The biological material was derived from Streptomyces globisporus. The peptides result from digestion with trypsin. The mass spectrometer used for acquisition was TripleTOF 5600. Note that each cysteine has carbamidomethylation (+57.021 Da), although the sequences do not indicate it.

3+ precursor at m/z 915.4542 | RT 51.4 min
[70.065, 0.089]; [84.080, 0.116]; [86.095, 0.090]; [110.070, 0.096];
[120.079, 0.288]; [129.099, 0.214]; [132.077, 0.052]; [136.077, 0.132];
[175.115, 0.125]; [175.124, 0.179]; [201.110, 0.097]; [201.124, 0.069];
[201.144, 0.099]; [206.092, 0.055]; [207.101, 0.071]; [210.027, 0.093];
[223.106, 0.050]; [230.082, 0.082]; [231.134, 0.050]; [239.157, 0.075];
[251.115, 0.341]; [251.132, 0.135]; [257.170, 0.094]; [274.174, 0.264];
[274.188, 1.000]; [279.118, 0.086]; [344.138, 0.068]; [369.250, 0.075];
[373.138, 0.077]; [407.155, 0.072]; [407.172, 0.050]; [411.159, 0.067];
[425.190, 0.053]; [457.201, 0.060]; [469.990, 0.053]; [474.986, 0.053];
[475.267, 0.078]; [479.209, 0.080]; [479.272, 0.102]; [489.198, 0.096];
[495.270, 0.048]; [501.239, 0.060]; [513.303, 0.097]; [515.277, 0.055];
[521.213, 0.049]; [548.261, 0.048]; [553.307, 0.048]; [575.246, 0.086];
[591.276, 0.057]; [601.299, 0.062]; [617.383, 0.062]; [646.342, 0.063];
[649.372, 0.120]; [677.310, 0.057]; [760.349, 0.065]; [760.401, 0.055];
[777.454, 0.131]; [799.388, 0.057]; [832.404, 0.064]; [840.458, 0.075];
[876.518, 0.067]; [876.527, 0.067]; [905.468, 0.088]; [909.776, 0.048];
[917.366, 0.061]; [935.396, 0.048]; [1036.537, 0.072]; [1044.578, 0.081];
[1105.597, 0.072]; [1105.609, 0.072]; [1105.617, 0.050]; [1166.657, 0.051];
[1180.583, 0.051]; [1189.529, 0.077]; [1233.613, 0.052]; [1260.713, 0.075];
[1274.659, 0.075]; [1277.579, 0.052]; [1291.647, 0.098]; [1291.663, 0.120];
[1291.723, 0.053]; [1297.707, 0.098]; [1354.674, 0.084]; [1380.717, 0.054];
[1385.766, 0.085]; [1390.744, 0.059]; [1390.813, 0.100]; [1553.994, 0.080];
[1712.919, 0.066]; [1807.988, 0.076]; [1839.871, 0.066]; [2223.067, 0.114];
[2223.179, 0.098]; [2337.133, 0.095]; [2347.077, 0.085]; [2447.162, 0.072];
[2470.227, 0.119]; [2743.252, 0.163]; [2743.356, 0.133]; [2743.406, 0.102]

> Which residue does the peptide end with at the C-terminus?
Arginine (R)

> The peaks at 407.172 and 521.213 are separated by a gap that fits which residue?
The step is 114.041; asparagine (N) has residue mass 114.043 and matches it.

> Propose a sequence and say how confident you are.
MFQNADEVQKYVADNDVKFIDVR
Confidence: confident

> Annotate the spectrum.
y2 274.188; y5 649.372; y6 777.454; y7 876.527; y9 1105.597; y9 2+ 553.307; y11 1291.663; y11 2+ 646.342; y12 1390.744; y15 2+ 905.468; y21 2+ 1233.613; b2 279.118; b3 407.172; b4 521.213; b8 935.396; y11-NH3 1274.659; b8-H2O 917.366; parent-NH3 3+ 909.776; imm(K-NH3) 84.080; imm(L/I) 86.095; imm(F) 120.079; imm(Y) 136.077

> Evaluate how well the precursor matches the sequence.
Theoretical m/z = 915.4498, thus error = +4.8 ppm.